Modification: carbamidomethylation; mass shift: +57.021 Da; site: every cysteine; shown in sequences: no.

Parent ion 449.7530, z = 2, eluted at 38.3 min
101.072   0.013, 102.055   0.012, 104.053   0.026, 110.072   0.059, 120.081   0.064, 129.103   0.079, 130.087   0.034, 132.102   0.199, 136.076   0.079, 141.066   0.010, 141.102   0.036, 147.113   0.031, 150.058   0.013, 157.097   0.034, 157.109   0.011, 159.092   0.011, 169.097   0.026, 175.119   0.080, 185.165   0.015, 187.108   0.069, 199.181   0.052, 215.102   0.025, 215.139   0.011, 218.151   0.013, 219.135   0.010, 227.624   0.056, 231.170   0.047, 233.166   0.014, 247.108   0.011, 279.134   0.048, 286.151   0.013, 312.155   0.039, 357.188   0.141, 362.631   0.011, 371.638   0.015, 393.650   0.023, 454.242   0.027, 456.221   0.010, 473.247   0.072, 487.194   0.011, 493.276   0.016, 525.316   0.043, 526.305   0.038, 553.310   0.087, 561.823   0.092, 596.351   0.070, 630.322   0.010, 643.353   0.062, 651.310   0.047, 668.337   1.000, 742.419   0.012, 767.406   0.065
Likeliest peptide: REAPVDVL
Est. probability: 99%
Mods: none | Molecular formula: C39H67N11O13 | Theoretical neutral mass: 897.4920 Da | Precursor mass error: -0.6 ppm | Explained intensity: 62% | Backbone bonds with an ion: 6 of 7 | From protein: Voltage-gated monoatomic cation channel TMEM109 (TMEM109, Q9BVC6) | Organism: Homo sapiens | Termini: one end was not made by the enzyme
Peaks accounted for: 102.055 [immonium E] | 132.102 [y1] | 141.102 [internal AP-CO] | 169.097 [internal AP] | 187.108 [internal VD-CO] | 215.102 [internal VD] | 227.624 [b4^2+] | 231.170 [y2] | 286.151 [b2] | 312.155 [internal PVD] | 357.188 [b3] | 454.242 [b4] | 525.316 [a5] | 553.310 [b5] | 651.310 [b6-NH3] | 668.337 [b6] | 767.406 [b7]

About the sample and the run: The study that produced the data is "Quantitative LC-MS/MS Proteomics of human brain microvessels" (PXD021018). Sample: Homo sapiens. Label-free quantitative proteomics of microvessels isolated from human brain samples to measure drug-metabolizing enzymes, transporters and other proteins for use in physiologically based pharmacokinetic models. The samples are individual donor brains. The protein sample was treated with trypsin for digestion. Acquisition details: instrument Q Exactive HF, fragmentation HCD.